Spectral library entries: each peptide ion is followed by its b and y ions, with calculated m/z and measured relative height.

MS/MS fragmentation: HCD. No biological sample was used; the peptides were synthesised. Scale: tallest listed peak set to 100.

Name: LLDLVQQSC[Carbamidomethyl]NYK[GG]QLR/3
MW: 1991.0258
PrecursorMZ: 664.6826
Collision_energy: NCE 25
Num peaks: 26
175.119 7 y_1
227.175 26 b_2
288.203 5 y_2
342.202 32 b_3
411.235 2 y_5^2
416.262 10 y_3
455.286 9 b_4
468.257 2 y_6^2
548.272 3 y_7^2
554.355 5 b_5
591.788 8 y_8^2
655.817 13 y_9^2
658.399 10 y_4
682.413 2 b_6
719.846 32 y_10^2
769.381 43 y_11^2
810.472 2 b_7
821.463 6 y_5
825.923 22 y_12^2
883.436 100 y_13^2
935.506 6 y_6
939.978 20 y_14^2
1095.536 8 y_7
1182.568 18 y_8
1310.627 11 y_9
1438.686 5 y_10

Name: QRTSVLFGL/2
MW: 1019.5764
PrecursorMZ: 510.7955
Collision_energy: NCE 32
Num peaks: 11
132.102 24 y_1
189.123 45 y_2
285.167 2 b_2
286.661 1 b_5^2
336.192 12 y_3
343.203 2 b_6^2
473.247 4 b_4
572.315 42 b_5
685.399 100 b_6
832.468 36 b_7
889.489 21 b_8

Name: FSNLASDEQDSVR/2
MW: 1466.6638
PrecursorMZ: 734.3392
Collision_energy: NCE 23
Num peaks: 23
175.119 7 y_1
235.108 8 b_2
274.187 3 y_2
349.151 51 b_3
361.219 9 y_3
462.235 29 b_4
476.246 8 y_4
533.272 21 b_5
560.267 3 y_10^2
604.305 10 y_5
617.289 10 y_11^2
620.304 3 b_6
660.805 5 y_12^2
733.348 14 y_6
735.331 2 b_7
848.374 23 y_7
864.373 1 b_8
935.406 100 y_8
1006.444 99 y_9
1107.459 1 b_10
1119.528 15 y_10
1233.571 6 y_11
1320.603 2 y_12

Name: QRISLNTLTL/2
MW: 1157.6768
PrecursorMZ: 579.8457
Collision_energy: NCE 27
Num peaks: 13
132.102 13 y_1
233.150 81 y_2
285.167 3 b_2
356.709 4 b_6^2
407.233 33 b_7^2
463.775 6 b_8^2
514.298 51 b_9^2
561.324 5 y_5
598.367 10 b_5
712.410 22 b_6
813.458 77 b_7
926.542 100 b_8
1027.589 10 b_9

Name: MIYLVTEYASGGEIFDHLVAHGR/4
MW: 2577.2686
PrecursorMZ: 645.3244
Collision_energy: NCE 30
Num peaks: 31
232.140 5 y_2
245.132 18 b_2
369.199 6 y_3
395.228 4 y_7^2
408.195 13 b_3
440.236 13 y_4
452.741 2 y_8^2
498.920 5 y_14^3
521.279 10 b_4
526.275 11 y_9^2
539.305 10 y_5
582.817 13 y_10^2
647.339 5 y_11^2
652.389 7 y_6
675.849 22 y_12^2
704.360 54 y_13^2
721.395 4 b_6
747.876 100 y_14^2
783.395 46 y_15^2
789.448 13 y_7
850.438 10 b_7
864.926 27 y_16^2
904.475 7 y_8
929.448 7 y_17^2
979.971 17 y_18^2
1013.501 4 b_8
1020.493 1 b_18^2
1029.506 8 y_19^2
1051.543 10 y_9
1086.048 1 y_20^2
1164.627 2 y_10